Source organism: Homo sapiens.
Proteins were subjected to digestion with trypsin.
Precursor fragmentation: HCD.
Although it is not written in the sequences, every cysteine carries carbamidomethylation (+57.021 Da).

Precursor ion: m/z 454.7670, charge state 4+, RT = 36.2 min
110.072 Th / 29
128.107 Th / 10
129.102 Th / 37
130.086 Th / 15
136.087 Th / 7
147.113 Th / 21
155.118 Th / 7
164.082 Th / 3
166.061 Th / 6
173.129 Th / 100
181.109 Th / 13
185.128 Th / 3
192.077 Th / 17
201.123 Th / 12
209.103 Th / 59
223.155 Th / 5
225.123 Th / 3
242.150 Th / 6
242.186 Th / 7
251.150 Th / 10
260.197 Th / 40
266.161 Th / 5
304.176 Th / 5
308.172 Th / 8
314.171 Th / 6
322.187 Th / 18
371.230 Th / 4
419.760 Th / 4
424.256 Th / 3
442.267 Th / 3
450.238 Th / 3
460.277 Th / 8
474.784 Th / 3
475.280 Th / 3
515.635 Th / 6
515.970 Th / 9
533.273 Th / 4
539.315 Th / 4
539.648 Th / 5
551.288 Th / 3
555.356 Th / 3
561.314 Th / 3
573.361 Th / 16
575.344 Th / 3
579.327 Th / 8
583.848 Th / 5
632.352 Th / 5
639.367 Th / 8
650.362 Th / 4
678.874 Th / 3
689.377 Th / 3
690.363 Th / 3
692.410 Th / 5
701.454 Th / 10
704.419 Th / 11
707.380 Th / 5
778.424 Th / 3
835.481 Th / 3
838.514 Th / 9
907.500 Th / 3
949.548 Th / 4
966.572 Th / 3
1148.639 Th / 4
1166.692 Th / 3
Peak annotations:
- y1 +K, 147.113
- y2 +L, 260.197
- y4 +AE, 460.277
- y5 +L, 573.361
- y6 +K, 701.454
- y7 +H, 838.514
- y7++, 419.760
- y8 +Q, 966.572
- y10 +TV, 1166.692
- y10++, 583.848
- y12++ +LQ, 704.419
- y13+++ +H, 515.635
- y14+++ +A, 539.315
- b2 +TV, 201.123
- b6, 650.362
- b15++, 835.481
- y1-H2O, 129.102
- y1-NH3, 130.086
- y2-H2O, 242.186
- y3-H2O, 371.230
- y4-H2O, 442.267
- y5-H2O, 555.356
- y8-NH3, 949.548
- y8-H2O++, 474.784
- y8-NH3++, 475.280
- y11-NH3++, 639.367
- b6-H2O, 632.352
- a2, 173.129
- int. AH-CO, 181.109
- int. LA, 185.128
- int. AH, 209.103
- int. HL-CO, 223.155
- int. LQ, 242.150
- int. HL, 251.150
- int. HK, 266.161
- int. VAH, 308.172
- int. LAE, 314.171
- int. AHL, 322.187
- imm H, 110.072
- y13+++ 13C, 515.970
- y14+++ 13C, 539.648
Ranked matches:
#1 TVAHLQTVQHKLAELK (confidence 0.99)
Modified residues: none | Calculated monoisotopic mass: 1815.0367 Da | Error: +1.2 ppm | Cleavages seen: 11 of 15 | Taxon: Homo sapiens | Neutral mass: 1815.039 Da | Order not shown by the fragments: T1-V2, L5-Q6, T7-V8, A13-E14